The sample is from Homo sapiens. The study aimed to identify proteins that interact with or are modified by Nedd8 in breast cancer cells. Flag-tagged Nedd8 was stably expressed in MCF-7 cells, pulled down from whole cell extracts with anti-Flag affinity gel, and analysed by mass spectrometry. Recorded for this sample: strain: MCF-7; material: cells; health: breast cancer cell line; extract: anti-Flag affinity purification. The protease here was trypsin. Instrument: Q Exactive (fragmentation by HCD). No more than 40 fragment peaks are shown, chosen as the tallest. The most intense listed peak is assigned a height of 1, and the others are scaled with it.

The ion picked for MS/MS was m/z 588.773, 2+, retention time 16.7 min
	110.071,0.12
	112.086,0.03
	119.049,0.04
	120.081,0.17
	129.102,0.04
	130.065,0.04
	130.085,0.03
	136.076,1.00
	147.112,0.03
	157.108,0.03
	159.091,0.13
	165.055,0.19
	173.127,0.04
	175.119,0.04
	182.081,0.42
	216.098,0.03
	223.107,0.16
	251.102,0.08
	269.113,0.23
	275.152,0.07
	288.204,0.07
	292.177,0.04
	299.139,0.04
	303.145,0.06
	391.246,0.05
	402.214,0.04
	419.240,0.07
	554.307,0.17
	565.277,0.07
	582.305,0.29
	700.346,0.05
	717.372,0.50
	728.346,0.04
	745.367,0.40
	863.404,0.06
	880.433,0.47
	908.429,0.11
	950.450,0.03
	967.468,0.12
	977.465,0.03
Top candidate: RYVYYYSY
Confidence in the match: 0.99
Modifications: none; Molecular formula: C59H73N11O15; Calculated mass: 1175.5288 Da; Bonds covered: 5 of 7; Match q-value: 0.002; Organism: Homo sapiens; Neutral mass: 1175.531 Da
Fragment matches:
m/z 136.08: Y immonium
m/z 717.37: a5
m/z 880.43: a6
m/z 182.08: y1
m/z 745.37: b5
m/z 582.31: b4
m/z 269.11: y2
m/z 554.31: a4
m/z 908.43: b6
m/z 251.10: y2-18
m/z 419.24: b3
m/z 565.28: b4-17
m/z 303.15: b2-17
m/z 391.25: a3
m/z 402.21: b3-17
m/z 728.35: b5-17
m/z 292.18: a2
m/z 112.09: R-17 immonium